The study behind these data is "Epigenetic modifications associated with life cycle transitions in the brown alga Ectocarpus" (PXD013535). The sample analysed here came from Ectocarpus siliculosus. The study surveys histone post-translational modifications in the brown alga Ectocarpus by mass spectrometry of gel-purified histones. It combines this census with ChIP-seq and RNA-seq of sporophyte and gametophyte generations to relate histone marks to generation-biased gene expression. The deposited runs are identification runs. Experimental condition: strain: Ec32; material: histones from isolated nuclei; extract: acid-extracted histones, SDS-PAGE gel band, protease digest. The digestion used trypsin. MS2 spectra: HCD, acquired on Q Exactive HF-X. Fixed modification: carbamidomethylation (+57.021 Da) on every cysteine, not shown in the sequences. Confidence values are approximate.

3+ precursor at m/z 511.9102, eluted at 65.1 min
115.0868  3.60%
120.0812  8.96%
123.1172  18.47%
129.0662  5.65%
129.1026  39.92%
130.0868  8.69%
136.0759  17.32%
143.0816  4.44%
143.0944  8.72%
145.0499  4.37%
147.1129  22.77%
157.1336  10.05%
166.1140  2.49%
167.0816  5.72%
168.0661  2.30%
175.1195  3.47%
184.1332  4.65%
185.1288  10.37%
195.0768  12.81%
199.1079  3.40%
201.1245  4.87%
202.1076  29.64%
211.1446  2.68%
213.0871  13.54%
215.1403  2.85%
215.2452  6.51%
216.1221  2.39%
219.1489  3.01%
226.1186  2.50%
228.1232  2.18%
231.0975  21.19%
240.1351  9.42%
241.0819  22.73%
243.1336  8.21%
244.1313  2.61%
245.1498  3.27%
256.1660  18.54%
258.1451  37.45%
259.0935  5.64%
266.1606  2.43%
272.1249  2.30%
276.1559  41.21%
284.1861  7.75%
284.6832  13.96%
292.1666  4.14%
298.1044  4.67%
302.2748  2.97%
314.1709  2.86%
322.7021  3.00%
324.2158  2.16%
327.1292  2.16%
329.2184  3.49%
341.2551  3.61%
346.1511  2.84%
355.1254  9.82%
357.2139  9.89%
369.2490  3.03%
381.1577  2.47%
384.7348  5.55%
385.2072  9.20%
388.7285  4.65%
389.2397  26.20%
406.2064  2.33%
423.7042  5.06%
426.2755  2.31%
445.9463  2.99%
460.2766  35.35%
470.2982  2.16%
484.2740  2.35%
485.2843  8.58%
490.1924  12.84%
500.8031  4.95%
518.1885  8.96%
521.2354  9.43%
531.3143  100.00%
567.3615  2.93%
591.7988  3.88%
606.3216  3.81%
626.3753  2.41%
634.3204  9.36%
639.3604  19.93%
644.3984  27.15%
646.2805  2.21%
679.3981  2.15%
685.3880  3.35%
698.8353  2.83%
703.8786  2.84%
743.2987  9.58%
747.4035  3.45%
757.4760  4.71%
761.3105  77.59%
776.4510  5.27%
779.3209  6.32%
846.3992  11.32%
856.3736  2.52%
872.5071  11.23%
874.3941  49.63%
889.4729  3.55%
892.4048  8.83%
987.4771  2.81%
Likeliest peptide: M[+15.9949]GFAFIEFEDRR (0.85)
Mods: oxidation on M1 | Explained intensity: 2% | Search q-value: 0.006 | Protein match: Arginine/serine-rich splicing factor 6 (Esi_0327_0029, D7FXG5)
Annotated peaks: 120.0812 imm F, 166.1140 y2++, 175.1195 y1+, 591.7988 y9++
Looks chimeric with: EEGGYKDIIAAIEK, 3+, precursor 512.60. Ions: 147.1129 y1+, 259.0935 b2+, 276.1559 y2+, 389.2397 y3+, 460.2766 y4+, 531.3143 y5+, 644.3984 y6+, 779.3209 b7+, 872.5071 y8+, 892.4048 b8+